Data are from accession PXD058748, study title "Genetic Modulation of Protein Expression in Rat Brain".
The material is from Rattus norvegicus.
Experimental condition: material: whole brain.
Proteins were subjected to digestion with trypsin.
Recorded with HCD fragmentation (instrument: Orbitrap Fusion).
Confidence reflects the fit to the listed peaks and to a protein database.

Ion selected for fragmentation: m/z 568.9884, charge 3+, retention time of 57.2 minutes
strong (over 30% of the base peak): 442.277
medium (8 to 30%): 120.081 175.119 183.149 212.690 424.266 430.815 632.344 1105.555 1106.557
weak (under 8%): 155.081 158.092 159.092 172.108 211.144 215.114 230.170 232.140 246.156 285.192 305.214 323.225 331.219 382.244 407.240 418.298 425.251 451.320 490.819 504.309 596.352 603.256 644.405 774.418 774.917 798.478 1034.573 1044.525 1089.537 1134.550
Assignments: y1 +R 175.119; y2 +G 232.140; y4 +PI 442.277; y9 1044.525; b1 +(tmtpro)-L 418.298; b3²⁺ +SR 331.219; b8²⁺ 632.344; y1-NH3 158.092; y2-NH3 215.114; y4-H2O 424.266; y4-NH3 425.251; b3-NH3 644.405; b5-NH3 798.478; int(PG) 155.081; int(PI-CO) 183.149; int(PI) 211.144; int(PGFWD) 603.256; immonium F 120.081; immonium W 159.092; tag ion 305.214
Proposed peptide: (tmtpro)-LSRPGFWDPIGR - 0.90
Modifications: a TMTpro tag on the N-terminus; Backbone bonds with an ion: 5 of 11; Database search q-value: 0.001; Protein match: Acyl-CoA-binding domain-containing protein 5 (Acbd5, A0FKI7); Species: Rattus norvegicus; Neutral mass: 1703.943 Da